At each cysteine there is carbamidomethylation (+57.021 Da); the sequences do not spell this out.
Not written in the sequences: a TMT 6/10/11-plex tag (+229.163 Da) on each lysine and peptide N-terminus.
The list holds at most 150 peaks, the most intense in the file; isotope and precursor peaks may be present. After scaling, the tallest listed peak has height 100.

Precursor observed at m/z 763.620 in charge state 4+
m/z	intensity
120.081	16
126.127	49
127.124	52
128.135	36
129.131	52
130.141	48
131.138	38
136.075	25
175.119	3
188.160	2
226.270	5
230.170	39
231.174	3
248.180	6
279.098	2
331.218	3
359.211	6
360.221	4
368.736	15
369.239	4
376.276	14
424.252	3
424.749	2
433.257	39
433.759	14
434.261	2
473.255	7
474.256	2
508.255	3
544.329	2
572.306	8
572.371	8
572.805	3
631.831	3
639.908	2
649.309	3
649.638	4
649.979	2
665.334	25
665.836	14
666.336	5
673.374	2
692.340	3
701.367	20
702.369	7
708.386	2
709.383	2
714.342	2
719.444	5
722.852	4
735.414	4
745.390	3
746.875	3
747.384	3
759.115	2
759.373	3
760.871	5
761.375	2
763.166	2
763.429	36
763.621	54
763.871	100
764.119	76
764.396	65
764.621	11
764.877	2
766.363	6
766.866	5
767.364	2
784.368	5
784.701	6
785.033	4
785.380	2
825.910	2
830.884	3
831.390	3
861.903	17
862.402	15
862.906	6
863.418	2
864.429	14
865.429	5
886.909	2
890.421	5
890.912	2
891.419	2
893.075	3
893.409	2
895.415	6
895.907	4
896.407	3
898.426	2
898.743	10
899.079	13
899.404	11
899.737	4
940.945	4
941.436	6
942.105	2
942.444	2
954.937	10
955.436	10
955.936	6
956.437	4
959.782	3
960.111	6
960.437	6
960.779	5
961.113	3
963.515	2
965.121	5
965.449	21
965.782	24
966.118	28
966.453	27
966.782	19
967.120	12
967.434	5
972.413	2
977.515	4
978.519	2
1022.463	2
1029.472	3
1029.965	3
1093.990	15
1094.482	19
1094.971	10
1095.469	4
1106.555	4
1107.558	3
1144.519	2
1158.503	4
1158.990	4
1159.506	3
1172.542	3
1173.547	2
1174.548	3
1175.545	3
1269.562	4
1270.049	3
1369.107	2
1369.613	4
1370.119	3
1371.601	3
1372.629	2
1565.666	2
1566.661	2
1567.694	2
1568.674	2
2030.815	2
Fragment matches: y1 +K at 376.28, y4²⁺ +FGR at 368.74, y5²⁺ +E at 433.26, y7²⁺ +YD at 572.31, y9²⁺ +GE at 665.33, y10²⁺ +D at 722.85, y11²⁺ +S at 766.36, y12²⁺ +E at 830.88, y13²⁺ +E at 895.42, y14³⁺ +R at 649.31, y17³⁺ +YIE at 784.37, y20³⁺ +NVE at 898.43, b1 +E at 359.21, b2 +N at 473.26, b4 +VE at 701.37, b5 +Y at 864.43, b6 +I at 977.52, b7 +E at 1106.56, b8²⁺ +R at 631.83, b10²⁺ +EE at 760.87, b12²⁺ +SD at 861.90, b13²⁺ +G at 890.42, b14²⁺ +E at 954.94, b16²⁺ +YD at 1093.99, b17²⁺ +E at 1158.50, y3-NH3 at 572.37, y4-NH3 at 719.44, y4-NH3²⁺ at 360.22, y5-H2O²⁺ at 424.25, y5-NH3²⁺ at 424.75, y6-NH3 at 963.52, y10-NH3²⁺ at 714.34, y15-NH3²⁺ at 1029.47, a1 at 331.22, a3 at 544.33, a4 at 673.37, p-H2O⁴⁺ at 759.12, p-NH3⁴⁺ at 759.37, p⁴⁺ at 763.62, int YD at 279.10, imm F at 120.08, imm Y at 136.08, tag ion at 230.17, tag reporter at 126.13, tag reporter at 127.12, tag reporter at 128.14, tag reporter at 129.13, tag reporter at 130.14, tag reporter at 131.14, tag ion+i at 231.17, y4²⁺+i at 369.24, y5²⁺+i at 433.76, y5²⁺+2i at 434.26, b2+i at 474.26, y7²⁺+i at 572.81, y14³⁺+i at 649.64, y14³⁺+2i at 649.98, y9²⁺+i at 665.84, y9²⁺+2i at 666.34, b4+i at 702.37, b10²⁺+i at 761.38, p⁴⁺+i at 763.87, p⁴⁺+2i at 764.12, y11²⁺+i at 766.87, y11²⁺+2i at 767.36, y17³⁺+i at 784.70, y17³⁺+2i at 785.03, y12²⁺+i at 831.39, b12²⁺+i at 862.40, b12²⁺+2i at 862.91, b5+i at 865.43, b14²⁺+i at 955.44, b14²⁺+2i at 955.94, b14²⁺+3i at 956.44, b6+i at 978.52, y15-NH3²⁺+i at 1029.97, b7+i at 1107.56
Candidates, best first:
- ENVEYIEREESDGEYDEFGRK (99%)
Modifications: only the fixed ones
Chemical formula: C126[13C]8H201N31[15N]2O48
Calculated mass: 3050.4511 Da
Explained intensity: 67%
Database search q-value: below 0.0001
Protein's organism: Homo sapiens
Stretches of unproven order: V3-E4, Y15-D16, F18-R20

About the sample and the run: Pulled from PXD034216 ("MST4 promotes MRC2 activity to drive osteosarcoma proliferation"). The sample comes from Homo sapiens. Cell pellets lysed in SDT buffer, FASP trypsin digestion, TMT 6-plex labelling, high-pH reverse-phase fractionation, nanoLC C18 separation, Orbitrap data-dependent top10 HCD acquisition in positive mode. Sample conditions: strain: SaOS-2; material: osteosarcoma cells; tmt mix: MST4 overexpression and empty vector control, three replicates each. The digest was prepared with trypsin. Which instrument and fragmentation? Orbitrap Fusion and HCD.